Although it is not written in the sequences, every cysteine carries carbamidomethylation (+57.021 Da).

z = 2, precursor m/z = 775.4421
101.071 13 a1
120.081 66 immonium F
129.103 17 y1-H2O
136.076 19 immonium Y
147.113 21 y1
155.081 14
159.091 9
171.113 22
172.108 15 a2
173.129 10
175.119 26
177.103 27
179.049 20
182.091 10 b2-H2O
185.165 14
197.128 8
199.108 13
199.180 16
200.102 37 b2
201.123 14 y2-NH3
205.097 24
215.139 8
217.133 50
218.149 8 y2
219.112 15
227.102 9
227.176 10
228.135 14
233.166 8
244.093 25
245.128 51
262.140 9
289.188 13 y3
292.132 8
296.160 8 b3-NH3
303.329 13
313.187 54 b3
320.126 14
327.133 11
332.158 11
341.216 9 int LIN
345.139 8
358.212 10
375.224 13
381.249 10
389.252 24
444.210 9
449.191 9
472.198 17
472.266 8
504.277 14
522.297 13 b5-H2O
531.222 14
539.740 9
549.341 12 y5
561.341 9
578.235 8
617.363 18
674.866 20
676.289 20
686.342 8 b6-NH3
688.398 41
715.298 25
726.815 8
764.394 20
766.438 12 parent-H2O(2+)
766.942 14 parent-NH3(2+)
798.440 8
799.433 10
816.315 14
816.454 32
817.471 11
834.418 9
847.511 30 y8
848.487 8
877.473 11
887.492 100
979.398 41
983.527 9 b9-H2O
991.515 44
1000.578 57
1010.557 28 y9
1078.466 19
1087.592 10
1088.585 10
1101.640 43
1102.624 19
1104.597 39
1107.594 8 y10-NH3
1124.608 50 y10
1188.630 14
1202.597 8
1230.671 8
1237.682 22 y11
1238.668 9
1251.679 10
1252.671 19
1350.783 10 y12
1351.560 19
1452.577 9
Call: QALINYGLQFLAAK
ID confidence: 0.98
Other candidates: none
Modifications: none
Calculated mass: 1548.8664 Da
Error: +2.1 ppm
Matched intensity: 28%
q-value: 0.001
Order taken from the database: Q1-A2, G7-Q9, F10-L11

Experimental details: Proteins were proteolysed with trypsin. Fragmentation: HCD.